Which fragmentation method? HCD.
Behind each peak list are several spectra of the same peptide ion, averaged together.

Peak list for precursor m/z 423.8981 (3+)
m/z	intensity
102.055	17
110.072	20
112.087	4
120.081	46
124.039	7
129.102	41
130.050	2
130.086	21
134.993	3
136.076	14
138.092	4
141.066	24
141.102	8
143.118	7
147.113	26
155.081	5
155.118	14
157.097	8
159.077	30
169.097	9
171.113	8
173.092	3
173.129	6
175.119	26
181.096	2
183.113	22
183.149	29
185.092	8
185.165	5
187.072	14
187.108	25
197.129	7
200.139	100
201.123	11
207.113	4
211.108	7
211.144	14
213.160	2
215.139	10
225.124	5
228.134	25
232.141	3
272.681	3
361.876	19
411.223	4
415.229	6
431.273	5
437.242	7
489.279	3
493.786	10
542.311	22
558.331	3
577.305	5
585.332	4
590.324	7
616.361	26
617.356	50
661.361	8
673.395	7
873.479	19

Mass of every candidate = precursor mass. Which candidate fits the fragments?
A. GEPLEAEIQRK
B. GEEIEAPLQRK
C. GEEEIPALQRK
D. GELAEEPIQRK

A

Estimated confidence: confident, 99%
Annotation:
147.113 → y1
431.273 → y3
272.681 → y4^2+
673.395 → y5
873.479 → y7
437.242 → y7^2+
493.786 → y8^2+
542.311 → y9^2+
361.876 → y9^3+
187.072 → b2
129.102 → y1-H2O
130.086 → y1-NH3
159.077 → a2
102.055 → Imm-E
112.087 → Imm-R-NH3